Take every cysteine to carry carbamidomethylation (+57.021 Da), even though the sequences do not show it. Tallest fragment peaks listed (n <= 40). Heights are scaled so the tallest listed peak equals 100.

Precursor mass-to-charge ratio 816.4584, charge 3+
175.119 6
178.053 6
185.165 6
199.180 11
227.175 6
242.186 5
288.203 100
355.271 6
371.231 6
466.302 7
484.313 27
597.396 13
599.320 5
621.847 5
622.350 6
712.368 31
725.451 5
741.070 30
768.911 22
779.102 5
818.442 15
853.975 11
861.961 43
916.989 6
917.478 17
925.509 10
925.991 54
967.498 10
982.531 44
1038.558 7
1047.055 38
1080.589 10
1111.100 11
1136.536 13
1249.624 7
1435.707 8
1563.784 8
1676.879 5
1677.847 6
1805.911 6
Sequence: LLKEIQSVLPENQVPRAEDLR (confident, 99%)
Mods: none; Theoretical neutral mass: 2446.3544 Da; Error: -0.4 ppm; Cleavages seen: 11 of 20; From protein: 1,25-dihydroxyvitamin D(3) 24-hydroxylase, mitochondrial (CYP24A1, Q07973); Position in protein: 352-372; Order not fixed by the main ion series: P10-E11, N12-D19
Peak labels:
175.119  y1
199.180  a2
227.175  b2
242.186  internal-LK
288.203  y2
355.271  b3
371.231  internal-LKE
466.302  b4-18
484.313  b4
597.396  b5
599.320  y10^2+
712.368  y12^2+
725.451  b6
741.070  y19^3+
768.911  y13^2+
818.442  y14^2+
861.961  y15^2+
916.989  y16-18^2+
917.478  y16-17^2+
925.991  y16^2+
982.531  y17^2+
1047.055  y18^2+
1080.589  b19^2+
1111.100  y19^2+

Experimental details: Species listed for the study: Homo sapiens and Mus musculus. The digesting enzyme was trypsin. Instrument for these spectra: Q Exactive.